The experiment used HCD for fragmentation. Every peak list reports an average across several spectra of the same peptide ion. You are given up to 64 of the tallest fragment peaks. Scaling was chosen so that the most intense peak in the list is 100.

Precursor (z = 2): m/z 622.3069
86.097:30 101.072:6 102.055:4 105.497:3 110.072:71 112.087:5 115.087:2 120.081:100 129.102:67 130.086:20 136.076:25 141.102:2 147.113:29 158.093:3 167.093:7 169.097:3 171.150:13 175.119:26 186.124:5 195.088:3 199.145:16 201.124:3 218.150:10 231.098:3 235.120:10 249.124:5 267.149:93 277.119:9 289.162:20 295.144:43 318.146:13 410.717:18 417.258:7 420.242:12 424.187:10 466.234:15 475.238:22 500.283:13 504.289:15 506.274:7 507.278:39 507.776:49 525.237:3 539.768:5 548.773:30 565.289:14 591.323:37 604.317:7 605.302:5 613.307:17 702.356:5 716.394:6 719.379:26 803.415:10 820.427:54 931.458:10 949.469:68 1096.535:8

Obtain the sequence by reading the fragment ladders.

Precursor m/z 622.3069 at 2+ works out to 1242.599 Da neutral mass.

y series (read from the C-terminus; start 19.018, water plus a proton):
y1 175.119: +156.101 = R
y? 289.162: +114.043 = perhaps N, or G + G
y? 417.258: +128.096 = K
y? 504.289: +87.031 = S
y? 591.323: +87.034 = S
y? 719.379: +128.056 = Q
y? 820.427: +101.048 = T
y? 949.469: +129.042 = E
y? 1096.535: +147.066 = F
How far from the last y ion to MH+? 147.07 = F

Reading the b ions from the N-terminus, with a proton (1.007) as the start:
b2 295.144: +294.137 = perhaps F + F
b3 424.187: +129.043 = E
b4 525.237: +101.050 = T

What the steps support is FFETQSSK(114.043 Da)R; they leave the rest open.

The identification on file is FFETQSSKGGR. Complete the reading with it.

114.043 Da is GG, whose residues add up to 114.043.
Peptide mass: 1242.599 Da (calculated).

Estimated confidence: 0.99
Ion assignments: 120.081 is immonium F, 267.149 is a2, 949.469 is y9, 820.427 is y8, 295.144 is b2, 591.323 is y6, 548.773 is y10^2, 175.119 is y1, 719.379 is y7, 475.238 is y9^2, 289.162 is y3, 410.717 is y8^2, 613.307 is p-H2O^2, 504.289 is y5, 466.234 is y9-H2O^2, 424.187 is b3, 931.458 is y9-H2O, 277.119 is internal FE, 1096.535 is y10, 417.258 is y4, 101.072 is immonium Q, 702.356 is y7-NH3, 539.768 is y10-H2O^2, 112.087 is immonium R-NH3, 186.124 is internal KG, 249.124 is internal FE-CO, 102.055 is immonium E, 231.098 is internal ET, 525.237 is b4, 158.093 is y1-NH3